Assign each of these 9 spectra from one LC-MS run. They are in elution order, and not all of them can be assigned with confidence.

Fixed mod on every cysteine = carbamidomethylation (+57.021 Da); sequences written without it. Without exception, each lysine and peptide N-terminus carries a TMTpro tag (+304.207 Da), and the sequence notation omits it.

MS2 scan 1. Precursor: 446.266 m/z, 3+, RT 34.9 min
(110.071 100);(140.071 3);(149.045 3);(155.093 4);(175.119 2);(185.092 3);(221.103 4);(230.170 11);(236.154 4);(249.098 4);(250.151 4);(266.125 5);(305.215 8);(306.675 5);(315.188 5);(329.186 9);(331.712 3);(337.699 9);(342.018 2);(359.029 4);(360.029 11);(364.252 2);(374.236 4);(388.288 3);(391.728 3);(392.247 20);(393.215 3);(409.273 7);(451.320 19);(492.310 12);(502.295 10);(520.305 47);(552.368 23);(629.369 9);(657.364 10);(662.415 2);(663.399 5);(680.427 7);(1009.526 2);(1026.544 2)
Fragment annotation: y1 +K = 451.32, y4 +TAG = 680.43, b2^2 +GH = 250.15, b4 +TG = 657.36, b4^2 = 329.19, y4-H2O = 662.42, y4-NH3 = 663.40, y4-H2O^2 = 331.71, a4 = 629.37, Imm-H = 110.07, cleaved tag = 305.22
Candidates:
1. GHTGTAGK, medium
Measured neutral mass: 1335.776 Da

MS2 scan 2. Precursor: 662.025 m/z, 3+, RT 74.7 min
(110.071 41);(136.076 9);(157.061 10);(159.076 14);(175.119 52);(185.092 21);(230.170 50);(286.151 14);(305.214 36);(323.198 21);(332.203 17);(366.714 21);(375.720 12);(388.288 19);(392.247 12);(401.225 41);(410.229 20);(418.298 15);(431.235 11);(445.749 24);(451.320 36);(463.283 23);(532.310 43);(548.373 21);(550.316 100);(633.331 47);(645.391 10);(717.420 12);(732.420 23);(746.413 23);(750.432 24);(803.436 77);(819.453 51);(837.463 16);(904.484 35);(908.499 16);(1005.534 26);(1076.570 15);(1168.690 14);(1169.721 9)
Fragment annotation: y1 +R = 175.12, y3 +QQ = 431.24, y5 +TT = 633.33, y6 +L = 746.41, y7 +G = 803.44, y8 +T = 904.48, y9 +T = 1005.53, y10 +A = 1076.57, b1 +S = 392.25, b2 +A = 463.28, b3 +S = 550.32, b5 +LS = 750.43, b6 +S = 837.46, b7 +A = 908.50, y2-NH3 = 286.15, b3-H2O = 532.31, b4-H2O = 645.39, b5-H2O = 732.42, b6-H2O = 819.45, AS internal = 159.08, cleaved tag = 305.21
Candidates:
1. SASLSSAATTGLTTQQR, high
Molecular formula: C75[13C]7H143N23[15N]2O31
Theoretical neutral mass: 1983.0557 Da
Source protein: Dual E2 ubiquitin-conjugating enzyme/E3 ubiquitin-protein ligase BIRC6 (BIRC6, Q9NR09)
Measured neutral mass: 1983.053 Da

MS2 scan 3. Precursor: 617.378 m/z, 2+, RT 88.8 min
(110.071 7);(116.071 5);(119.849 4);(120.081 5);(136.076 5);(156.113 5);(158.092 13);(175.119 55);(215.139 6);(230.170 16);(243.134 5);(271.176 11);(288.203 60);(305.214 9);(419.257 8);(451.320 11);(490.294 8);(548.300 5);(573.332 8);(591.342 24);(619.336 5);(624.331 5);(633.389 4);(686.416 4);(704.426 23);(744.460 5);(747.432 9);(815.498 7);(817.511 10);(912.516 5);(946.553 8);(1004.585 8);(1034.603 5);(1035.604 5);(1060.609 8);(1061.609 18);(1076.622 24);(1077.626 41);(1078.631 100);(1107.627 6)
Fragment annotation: y1 +R = 175.12, y2 +L = 288.20, y6 = 744.46, y7 +A = 815.50, b1 +N = 419.26, b2 +A = 490.29, b3 +T = 591.34, b4 +I = 704.43, b5 +L = 817.51, b6 +E = 946.55, y1-NH3 = 158.09, y2-NH3 = 271.18, b3-H2O = 573.33, b4-H2O = 686.42, TI internal = 215.14, LE internal = 243.13, cleaved tag = 305.21
Candidates:
1. NATILELR, high
Molecular formula: C48[13C]7H97N13[15N]2O16
Theoretical neutral mass: 1232.7413 Da
Source protein: Desmoplakin (DSP, P15924)
Measured neutral mass: 1232.741 Da

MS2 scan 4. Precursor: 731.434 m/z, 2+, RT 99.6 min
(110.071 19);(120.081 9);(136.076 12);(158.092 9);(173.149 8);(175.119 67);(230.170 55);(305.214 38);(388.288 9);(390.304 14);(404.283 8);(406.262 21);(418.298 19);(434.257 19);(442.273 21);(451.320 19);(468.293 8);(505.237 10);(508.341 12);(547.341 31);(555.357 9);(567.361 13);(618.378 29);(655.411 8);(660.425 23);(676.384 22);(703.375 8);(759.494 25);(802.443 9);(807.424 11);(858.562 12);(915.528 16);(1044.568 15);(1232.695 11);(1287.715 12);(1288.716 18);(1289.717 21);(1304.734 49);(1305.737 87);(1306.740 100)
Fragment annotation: y1 +R = 175.12, y5 = 505.24, y7 +VV = 703.38, y8 +V = 802.44, y9 +I = 915.53, y10 +E = 1044.57, b1 +I = 418.30, b2 +E = 547.34, b3 +I = 660.43, b4 +V = 759.49, b5 +V = 858.56, y1-NH3 = 158.09, a1 = 390.30, cleaved tag = 305.21
Candidates:
1. IEIVVVGTGDR, high
Molecular formula: C58[13C]7H113N15[15N]2O20
Theoretical neutral mass: 1460.8523 Da
Source protein: NADH dehydrogenase [ubiquinone] 1 alpha subcomplex assembly factor 3 (NDUFAF3, Q9BU61)
Measured neutral mass: 1460.853 Da

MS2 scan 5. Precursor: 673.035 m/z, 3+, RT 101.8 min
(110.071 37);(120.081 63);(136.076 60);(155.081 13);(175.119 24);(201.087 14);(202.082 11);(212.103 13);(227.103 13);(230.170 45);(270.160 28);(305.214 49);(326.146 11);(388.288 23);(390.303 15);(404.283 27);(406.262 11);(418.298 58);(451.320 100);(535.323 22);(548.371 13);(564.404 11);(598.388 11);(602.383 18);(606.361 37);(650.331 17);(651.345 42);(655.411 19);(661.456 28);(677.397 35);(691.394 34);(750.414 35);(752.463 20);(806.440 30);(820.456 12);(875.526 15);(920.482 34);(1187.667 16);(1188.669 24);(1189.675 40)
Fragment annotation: y1 +K = 451.32, y2 +F = 598.39, y3 +G = 655.41, y4 +P = 752.46, b1 +T = 406.26, b3 +MN = 651.35, b4 +V = 750.41, Imm-F = 120.08, cleaved tag = 305.21
Candidates:
1. TMNVLAESDPGFK, high
Molecular formula: C77[13C]14H147N17[15N]4O27S
Theoretical neutral mass: 2016.0847 Da
Source protein: Protein NOXP20 (FAM114A1, Q8IWE2)
Measured neutral mass: 2016.083 Da

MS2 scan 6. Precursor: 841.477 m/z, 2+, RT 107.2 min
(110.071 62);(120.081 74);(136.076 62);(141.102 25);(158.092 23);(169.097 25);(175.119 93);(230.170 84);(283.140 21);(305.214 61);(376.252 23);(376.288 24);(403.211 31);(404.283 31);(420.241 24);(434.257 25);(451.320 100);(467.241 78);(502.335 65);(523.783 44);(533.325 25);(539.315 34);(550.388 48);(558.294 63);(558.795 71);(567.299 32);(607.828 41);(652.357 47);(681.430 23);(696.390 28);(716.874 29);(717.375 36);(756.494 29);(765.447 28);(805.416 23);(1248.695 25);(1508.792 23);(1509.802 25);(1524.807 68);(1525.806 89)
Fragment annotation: y1 +R = 175.12, y4 +LTL = 502.34, y11 = 1248.70, b1 +E = 434.26, b3 +AF = 652.36, b4 +L = 765.45, y1-NH3 = 158.09, Imm-F = 120.08, cleaved tag = 305.21
Candidates:
1. EAFLVNSDLTLR, fairly high
Molecular formula: C69[13C]7H125N17[15N]2O23
Theoretical neutral mass: 1680.9371 Da
Source protein: Origin recognition complex subunit 2 (ORC2, Q13416)
Measured neutral mass: 1680.939 Da

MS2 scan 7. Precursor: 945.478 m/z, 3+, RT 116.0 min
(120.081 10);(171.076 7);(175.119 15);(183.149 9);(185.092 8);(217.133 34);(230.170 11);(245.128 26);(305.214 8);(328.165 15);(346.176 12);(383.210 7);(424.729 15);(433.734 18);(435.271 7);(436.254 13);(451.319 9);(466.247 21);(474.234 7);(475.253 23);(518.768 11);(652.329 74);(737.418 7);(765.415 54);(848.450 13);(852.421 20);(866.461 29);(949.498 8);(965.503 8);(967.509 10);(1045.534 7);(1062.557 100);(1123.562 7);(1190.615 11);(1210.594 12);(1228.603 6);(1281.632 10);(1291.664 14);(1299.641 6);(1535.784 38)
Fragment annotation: y1 +R = 175.12, y3 +IF = 435.27, y7 = 852.42, y8 +L = 965.50, y9 +P = 1062.56, y10 +Q = 1190.62, y11 +T = 1291.66, y13 +PF = 1535.78, b1 +M = 436.25, b3 +SE = 652.33, b4 +I = 765.42, b5 +T = 866.46, b6 +T = 967.51, b9 +SSS = 1228.60, b10 +A = 1299.64, y9-NH3 = 1045.53, b5-H2O = 848.45, b6-H2O = 949.50, b8-H2O = 1123.56, b9-H2O = 1210.59, b10-H2O = 1281.63, a4 = 737.42, PF-CO internal = 217.13, PF internal = 245.13, PFT-H2O internal = 328.17, PFT internal = 346.18, PFTQ internal = 474.23, Imm-F = 120.08, cleaved tag = 305.21
Candidates:
1. MSEITTSSSAPFTQPLSSNEIFR, high
Molecular formula: C117[13C]7H197N29[15N]2O42S
Theoretical neutral mass: 2833.4129 Da
Source protein: DNA-directed RNA polymerase III subunit RPC3 (POLR3C, Q9BUI4)
Measured neutral mass: 2833.412 Da

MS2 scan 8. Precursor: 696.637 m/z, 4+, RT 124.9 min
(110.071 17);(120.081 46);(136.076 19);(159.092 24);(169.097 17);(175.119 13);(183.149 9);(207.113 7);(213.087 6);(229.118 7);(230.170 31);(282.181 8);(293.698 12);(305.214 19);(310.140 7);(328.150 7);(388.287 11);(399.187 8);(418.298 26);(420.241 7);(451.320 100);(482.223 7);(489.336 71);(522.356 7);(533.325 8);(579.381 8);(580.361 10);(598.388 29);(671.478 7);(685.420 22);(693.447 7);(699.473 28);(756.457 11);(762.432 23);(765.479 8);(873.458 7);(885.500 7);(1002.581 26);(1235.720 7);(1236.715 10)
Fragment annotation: y1 +K = 451.32, y2 +F = 598.39, y3 +S = 685.42, y4 +A = 756.46, y5 +E = 885.50, b1 +L = 418.30, b2 +A = 489.34, b4 +PI = 699.47, b7 +TSD = 1002.58, a4 = 671.48, AP internal = 169.10, DP internal = 213.09, VE internal = 229.12, API internal = 282.18, PTE-H2O internal = 310.14, PTE internal = 328.15, PTEA internal = 399.19, Imm-F = 120.08, cleaved tag = 305.21
Candidates:
1. LAPITSDPTEATAVGAVEASFK, fairly high
Molecular formula: C112[13C]14H205N25[15N]4O40
Theoretical neutral mass: 2782.5250 Da
Source protein: Pyruvate kinase PKM (PKM, P14618)
Measured neutral mass: 2782.519 Da

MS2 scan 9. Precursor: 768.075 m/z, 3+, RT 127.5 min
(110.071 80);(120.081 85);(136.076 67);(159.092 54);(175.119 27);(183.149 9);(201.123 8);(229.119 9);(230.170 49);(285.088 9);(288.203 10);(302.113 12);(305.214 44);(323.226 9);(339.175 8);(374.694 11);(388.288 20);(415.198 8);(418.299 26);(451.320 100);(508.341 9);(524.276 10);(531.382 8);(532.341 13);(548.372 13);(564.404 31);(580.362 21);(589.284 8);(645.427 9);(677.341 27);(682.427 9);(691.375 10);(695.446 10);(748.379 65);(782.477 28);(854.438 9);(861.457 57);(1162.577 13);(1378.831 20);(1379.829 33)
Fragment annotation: y1 +K = 451.32, y2 +L = 564.40, y3 +M = 695.45, y4 +S = 782.48, b3 +DQE = 677.34, b4 +A = 748.38, b5 +L = 861.46, b7 +WD = 1162.58, LWD internal = 415.20, Imm-W = 159.09, cleaved tag = 305.21
Candidates:
1. DQEALWDMGAVSMLK, high
Molecular formula: C89[13C]14H166N20[15N]4O30S2
Theoretical neutral mass: 2301.1994 Da
Source protein: Adenomatous polyposis coli protein (APC, P25054)
Measured neutral mass: 2301.203 Da

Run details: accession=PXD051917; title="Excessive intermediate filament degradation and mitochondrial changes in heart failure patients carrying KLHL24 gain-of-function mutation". Sample source (organism): Homo sapiens. Protease: trypsin. Spectra from Orbitrap Exploris 480, fragmentation method HCD.